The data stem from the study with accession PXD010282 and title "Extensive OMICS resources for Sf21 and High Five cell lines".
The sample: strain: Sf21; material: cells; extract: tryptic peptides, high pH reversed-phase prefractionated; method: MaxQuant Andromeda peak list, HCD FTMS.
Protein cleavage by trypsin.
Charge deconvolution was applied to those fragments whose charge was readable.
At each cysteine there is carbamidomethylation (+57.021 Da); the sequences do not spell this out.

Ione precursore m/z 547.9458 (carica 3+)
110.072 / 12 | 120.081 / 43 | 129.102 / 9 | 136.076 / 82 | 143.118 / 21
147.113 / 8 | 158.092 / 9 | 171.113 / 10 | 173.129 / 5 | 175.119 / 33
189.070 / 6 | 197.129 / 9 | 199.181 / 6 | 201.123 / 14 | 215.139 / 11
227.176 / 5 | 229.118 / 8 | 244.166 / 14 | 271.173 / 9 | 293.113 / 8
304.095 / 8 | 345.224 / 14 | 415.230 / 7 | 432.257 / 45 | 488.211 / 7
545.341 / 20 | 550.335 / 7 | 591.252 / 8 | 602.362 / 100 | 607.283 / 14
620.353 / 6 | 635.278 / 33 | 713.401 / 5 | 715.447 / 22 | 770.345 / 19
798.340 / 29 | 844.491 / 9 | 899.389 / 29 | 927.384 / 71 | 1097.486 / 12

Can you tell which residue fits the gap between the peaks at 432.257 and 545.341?
The spacing of 113.084 matches leucine or isoleucine (L/I), whose residue mass is 113.084.

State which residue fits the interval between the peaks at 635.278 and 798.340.
A gap of 163.062 fits tyrosine (Y), residue mass 163.063.

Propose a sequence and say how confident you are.
DRDTFYEIGISGLR
Conf.: 99%

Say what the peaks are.
imm. F = 120.081; imm. Y = 136.076; IG-CO internal = 143.118; y1-NH3 = 158.092; IG internal = 171.113; IS-CO internal = 173.129; y1 = 175.119; IS internal = 201.123; y2-NH3 = 271.173; YE internal = 293.113; y3 = 345.224; y4-NH3 = 415.230; y4 = 432.257; b4 = 488.211; y5 = 545.341; y6 = 602.362; a5 = 607.283; b5 = 635.278; y7 = 715.447; a6 = 770.345; b6 = 798.340; y8 = 844.491; a7 = 899.389; b7 = 927.384; b9 = 1097.486

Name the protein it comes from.
HEAT repeat-containing protein 1 (LOC118273315, A0A9R0DAE5, Spodoptera frugiperda), residues 41 to 54; it is shared, with other genes numbering 1.